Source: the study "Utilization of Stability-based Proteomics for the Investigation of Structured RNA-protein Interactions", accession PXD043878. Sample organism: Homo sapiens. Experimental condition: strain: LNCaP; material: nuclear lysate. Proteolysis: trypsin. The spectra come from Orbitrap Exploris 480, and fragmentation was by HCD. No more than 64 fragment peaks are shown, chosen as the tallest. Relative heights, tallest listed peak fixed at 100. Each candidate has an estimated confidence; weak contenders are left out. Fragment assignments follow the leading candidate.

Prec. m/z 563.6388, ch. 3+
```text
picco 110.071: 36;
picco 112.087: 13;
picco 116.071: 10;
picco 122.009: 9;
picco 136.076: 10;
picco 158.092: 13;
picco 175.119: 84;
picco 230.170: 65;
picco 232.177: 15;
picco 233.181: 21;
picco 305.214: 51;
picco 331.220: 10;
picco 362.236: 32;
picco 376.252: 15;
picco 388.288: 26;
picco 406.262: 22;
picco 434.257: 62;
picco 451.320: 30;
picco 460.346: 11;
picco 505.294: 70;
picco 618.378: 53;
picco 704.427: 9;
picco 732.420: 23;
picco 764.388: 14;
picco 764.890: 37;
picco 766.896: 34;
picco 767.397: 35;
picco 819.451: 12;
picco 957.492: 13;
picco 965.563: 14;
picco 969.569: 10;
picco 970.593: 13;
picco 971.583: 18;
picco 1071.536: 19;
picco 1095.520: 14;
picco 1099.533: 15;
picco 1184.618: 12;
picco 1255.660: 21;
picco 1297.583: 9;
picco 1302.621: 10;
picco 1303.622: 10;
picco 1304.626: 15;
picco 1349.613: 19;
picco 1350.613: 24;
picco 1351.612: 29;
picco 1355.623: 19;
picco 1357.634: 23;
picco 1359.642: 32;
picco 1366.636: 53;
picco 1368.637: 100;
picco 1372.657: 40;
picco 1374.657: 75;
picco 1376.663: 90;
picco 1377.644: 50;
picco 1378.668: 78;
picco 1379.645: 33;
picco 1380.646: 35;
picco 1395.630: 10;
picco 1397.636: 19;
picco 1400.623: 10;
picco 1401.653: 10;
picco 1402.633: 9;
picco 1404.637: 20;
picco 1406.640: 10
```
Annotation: 175.119 (y1 +R) | 957.492 (y5) | 1071.536 (y6 +N) | 1184.618 (y7 +L) | 1255.660 (y8 +A) | 434.257 (b1 +[TMTpro]-E) | 505.294 (b2 +A) | 618.378 (b3 +L) | 732.420 (b4 +N) | 819.451 (b5 +S) | 158.092 (y1-NH3) | 406.262 (a1) | 704.427 (a4) | 112.087 (immonium R-NH3) | 305.214 (tag ion)
Peptide call: [TMTpro]-EALNSC[Methylthio]NK[TMTpro]R
Confidence: 0.99
Alternatives: n/a
Formula: C57[13C]14H123N17[15N]4O21S2
Precursor mass error: -2.9 ppm
Matched intensity: 27%
Bonds covered: 6 of 8
Protein match: Nucleolin (NCL, P19338)
Protein's organism: Homo sapiens
Observed mass: 1687.895 Da